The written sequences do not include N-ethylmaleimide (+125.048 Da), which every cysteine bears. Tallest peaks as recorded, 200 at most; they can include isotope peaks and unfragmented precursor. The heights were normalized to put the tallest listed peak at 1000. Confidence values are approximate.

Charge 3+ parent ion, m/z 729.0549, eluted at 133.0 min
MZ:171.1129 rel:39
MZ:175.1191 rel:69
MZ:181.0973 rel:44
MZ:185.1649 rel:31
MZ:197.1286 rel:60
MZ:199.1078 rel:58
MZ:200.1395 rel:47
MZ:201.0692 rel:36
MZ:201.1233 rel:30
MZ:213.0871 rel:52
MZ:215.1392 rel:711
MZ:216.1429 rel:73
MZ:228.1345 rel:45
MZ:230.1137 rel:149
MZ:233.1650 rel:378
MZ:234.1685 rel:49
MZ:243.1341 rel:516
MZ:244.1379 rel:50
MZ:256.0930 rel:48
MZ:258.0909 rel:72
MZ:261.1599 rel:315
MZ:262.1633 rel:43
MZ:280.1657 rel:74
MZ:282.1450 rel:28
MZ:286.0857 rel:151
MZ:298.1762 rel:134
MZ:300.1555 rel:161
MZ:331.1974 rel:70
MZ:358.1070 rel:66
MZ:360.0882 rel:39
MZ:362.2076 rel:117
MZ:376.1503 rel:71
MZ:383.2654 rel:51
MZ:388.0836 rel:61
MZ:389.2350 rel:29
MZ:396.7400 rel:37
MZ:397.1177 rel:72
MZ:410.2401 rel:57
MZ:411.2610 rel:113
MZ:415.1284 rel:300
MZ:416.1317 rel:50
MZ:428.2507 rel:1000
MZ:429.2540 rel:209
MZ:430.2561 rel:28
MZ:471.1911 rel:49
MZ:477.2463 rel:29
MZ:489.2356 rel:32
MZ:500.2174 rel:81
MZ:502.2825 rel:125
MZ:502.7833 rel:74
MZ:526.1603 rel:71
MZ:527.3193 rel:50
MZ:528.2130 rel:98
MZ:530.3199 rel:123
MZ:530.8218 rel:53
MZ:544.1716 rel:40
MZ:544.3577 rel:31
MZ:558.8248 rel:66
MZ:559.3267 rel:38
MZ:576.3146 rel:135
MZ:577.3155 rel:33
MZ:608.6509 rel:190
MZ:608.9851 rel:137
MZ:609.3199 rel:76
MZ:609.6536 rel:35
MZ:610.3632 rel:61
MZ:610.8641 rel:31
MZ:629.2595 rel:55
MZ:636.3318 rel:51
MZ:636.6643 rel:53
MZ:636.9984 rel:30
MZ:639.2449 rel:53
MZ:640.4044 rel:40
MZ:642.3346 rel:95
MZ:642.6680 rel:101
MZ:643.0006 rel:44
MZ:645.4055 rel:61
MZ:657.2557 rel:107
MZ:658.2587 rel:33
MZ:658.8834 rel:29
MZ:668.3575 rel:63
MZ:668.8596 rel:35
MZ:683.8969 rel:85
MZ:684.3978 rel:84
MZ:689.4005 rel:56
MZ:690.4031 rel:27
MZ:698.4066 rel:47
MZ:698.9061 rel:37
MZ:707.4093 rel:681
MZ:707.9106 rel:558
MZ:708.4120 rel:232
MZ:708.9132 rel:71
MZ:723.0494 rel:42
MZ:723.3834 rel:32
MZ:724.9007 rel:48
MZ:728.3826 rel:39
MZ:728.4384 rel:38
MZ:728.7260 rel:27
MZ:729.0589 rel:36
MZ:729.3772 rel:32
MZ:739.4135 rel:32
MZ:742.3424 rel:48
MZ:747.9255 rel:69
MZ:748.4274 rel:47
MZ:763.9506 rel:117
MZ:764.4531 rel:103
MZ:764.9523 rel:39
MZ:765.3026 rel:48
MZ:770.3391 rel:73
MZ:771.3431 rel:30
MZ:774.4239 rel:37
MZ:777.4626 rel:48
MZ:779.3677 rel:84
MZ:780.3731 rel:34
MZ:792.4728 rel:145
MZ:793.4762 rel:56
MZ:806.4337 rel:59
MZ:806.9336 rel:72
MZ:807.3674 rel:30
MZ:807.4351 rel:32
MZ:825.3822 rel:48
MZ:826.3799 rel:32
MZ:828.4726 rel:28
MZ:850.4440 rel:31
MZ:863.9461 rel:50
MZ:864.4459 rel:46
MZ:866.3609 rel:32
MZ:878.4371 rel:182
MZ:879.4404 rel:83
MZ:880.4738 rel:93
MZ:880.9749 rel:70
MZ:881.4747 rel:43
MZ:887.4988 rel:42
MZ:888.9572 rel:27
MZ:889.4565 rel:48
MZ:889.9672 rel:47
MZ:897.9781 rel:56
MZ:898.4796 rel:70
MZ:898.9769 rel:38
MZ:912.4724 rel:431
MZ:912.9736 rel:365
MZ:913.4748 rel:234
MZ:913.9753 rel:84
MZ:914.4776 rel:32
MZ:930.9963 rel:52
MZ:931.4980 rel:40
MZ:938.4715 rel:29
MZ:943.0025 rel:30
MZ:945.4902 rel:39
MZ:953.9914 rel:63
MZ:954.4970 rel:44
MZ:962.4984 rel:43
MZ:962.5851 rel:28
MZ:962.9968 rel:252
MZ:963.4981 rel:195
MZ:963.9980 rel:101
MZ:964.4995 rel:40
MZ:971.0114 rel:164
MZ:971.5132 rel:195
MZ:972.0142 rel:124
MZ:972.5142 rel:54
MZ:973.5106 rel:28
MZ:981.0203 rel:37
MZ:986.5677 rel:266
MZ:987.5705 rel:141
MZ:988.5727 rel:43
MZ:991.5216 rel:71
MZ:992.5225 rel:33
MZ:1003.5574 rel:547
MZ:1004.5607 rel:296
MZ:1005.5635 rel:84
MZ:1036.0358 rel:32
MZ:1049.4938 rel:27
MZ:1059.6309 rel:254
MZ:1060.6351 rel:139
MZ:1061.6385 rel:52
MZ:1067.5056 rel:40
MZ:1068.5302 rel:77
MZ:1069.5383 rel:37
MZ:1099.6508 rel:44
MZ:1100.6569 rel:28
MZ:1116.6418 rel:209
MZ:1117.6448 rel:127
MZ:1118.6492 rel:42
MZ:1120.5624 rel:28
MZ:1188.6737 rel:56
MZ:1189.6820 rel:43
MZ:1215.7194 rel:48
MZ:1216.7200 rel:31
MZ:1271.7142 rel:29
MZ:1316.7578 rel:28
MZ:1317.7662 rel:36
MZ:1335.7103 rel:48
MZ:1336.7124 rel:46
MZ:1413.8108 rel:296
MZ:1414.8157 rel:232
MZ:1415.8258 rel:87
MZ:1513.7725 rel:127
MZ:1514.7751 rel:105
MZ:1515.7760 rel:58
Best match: FLTPDYIM(ox)EPGIFTQLKR (0.99)
Modifications: oxidation on M8 | Calculated mass: 2184.1289 Da | Error: +6.4 ppm | Backbone bonds with an ion: 13 of 17 | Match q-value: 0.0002 | Protein's organism: Drosophila melanogaster | Precursor neutral mass: 2184.143 Da | Residues the ladder does not order: F1-L2, G11-I12, Q15-K17
Fragment ions: 175.12 y1, 200.14 y3-NH3++, 233.17 a2, 234.17 a2 13C, 261.16 b2, 262.16 b2 13C, 362.21 b3, 376.15 int. PDY, 396.74 y6++, 489.24 int. PDYI, 530.32 y9++, 530.82 y9++ 13C, 544.36 y4, 608.65 y15+++, 608.99 y15+++ 13C, 609.32 y15+++ 13C2, 609.65 y15+++ 13C3, 642.33 y16+++, 642.67 y16+++ 13C, 643.00 y16+++ 13C2, 645.41 y5, 668.36 y11++, 668.86 y11++ 13C, 723.05 prec-H2O+++, 723.38 prec-H2O+++ 13C, 724.90 y12++, 792.47 y6, 793.48 y6 13C, 806.43 y13++, 806.93 y13++ 13C, 807.44 y13++ 13C2, 863.95 y14++, 864.45 y14++ 13C, 880.47 y15-CH4SO++, 880.97 y15-CH4SO++ 13C, 881.47 y15-CH4SO++ 13C2, 912.47 y15++, 912.97 y15++ 13C, 913.47 y15++ 13C2, 913.98 y15++ 13C3, 931.00 y16-CH4SO++, 931.50 y16-CH4SO++ 13C, 953.99 y16-H2O++, 954.50 y16-H2O++ 13C, 962.59 y8, 963.00 y16++, 963.50 y16++ 13C, 964.00 y16++ 13C2, 964.50 y16++ 13C3, 1059.63 y9, 1060.64 y9 13C, 1061.64 y9 13C2, 1188.67 y10, 1189.68 y10 13C, 1271.71 y11-CH4SO, 1335.71 y11, 1336.71 y11 13C
Further peaks fit a co-eluting peptide: LEGCELPTVLPEHLVPPSK, 3+, precursor 728.39. Ions: 243.13 b2, 300.16 b3, 331.20 y3, 428.25 y4, 527.32 y5, 528.21 b4, 640.40 y6, 657.26 b5, 770.34 b6, 777.46 y7, 1003.56 y9, 1067.51 b9, 1116.64 y10, 1316.76 y12, 1413.81 y13

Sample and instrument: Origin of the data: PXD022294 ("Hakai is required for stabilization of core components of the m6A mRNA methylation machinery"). Sample organism: Drosophila melanogaster. The sample: strain: S2R+; material: cells; silac mix: Hakai knockdown (heavy) vs lacZ control knockdown (light), forward. Proteins were digested with trypsin. Setup: Q Exactive Plus, HCD.